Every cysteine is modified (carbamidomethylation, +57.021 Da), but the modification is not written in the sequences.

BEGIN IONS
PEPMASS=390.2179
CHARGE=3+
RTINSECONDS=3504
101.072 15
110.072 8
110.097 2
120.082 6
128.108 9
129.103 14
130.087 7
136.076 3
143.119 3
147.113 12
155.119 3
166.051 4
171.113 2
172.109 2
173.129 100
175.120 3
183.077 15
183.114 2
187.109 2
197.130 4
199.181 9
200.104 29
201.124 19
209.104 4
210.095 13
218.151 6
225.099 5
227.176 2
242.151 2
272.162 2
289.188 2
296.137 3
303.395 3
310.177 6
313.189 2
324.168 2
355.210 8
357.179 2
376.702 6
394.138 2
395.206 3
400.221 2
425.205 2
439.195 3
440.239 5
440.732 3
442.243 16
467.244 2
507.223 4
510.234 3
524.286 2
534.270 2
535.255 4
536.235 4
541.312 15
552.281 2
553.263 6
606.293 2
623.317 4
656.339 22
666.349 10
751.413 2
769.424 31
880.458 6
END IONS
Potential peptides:
1. TVAQLDVSHAK - 0.99
Calculated mass: 1167.6248 Da
Mass error: +6.1 ppm
Protein: Isochorismatase domain-containing protein 1 (Dmel\CG3663, Q9W127)
Protein positions: 65-75
Organism: Drosophila melanogaster
Neutral mass: 1167.632 Da
Order taken from the database: T1-V2
Explained peaks: 101.072 = imm. Q | 110.072 = imm. H | 129.103 = y1-H2O+ | 130.087 = y1-NH3+ | 143.119 = internal VA-CO | 147.113 = y1+ | 171.113 = internal VA | 172.109 = internal AQ-CO | 173.129 = a2+ | 183.114 = b2-H2O+ | 187.109 = internal VS | 200.104 = internal AQ | 201.124 = b2+ | 209.104 = internal HA | 218.151 = y2+ | 225.099 = internal SH | 242.151 = internal QL | 272.162 = b3+ | 296.137 = internal SHA | 313.189 = internal AQL | 324.168 = internal VSH | 355.210 = y3+ | 357.179 = internal QLD | 376.702 = y7-NH3++ | 395.206 = internal VSHA | 400.221 = b4+ | 439.195 = internal DVSH | 440.239 = y8-H2O++ | 440.732 = y8-NH3++ | 442.243 = y4+ | 467.244 = b9-H2O++ | 524.286 = y5-NH3+ | 541.312 = y5+ | 656.339 = y6+ | 751.413 = y7-H2O+ | 769.424 = y7+ | 880.458 = y8-NH3+

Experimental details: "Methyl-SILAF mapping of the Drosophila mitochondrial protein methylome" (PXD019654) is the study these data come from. Species: Drosophila melanogaster. Enzyme: trypsin. MS2 fragmentation method: HCD.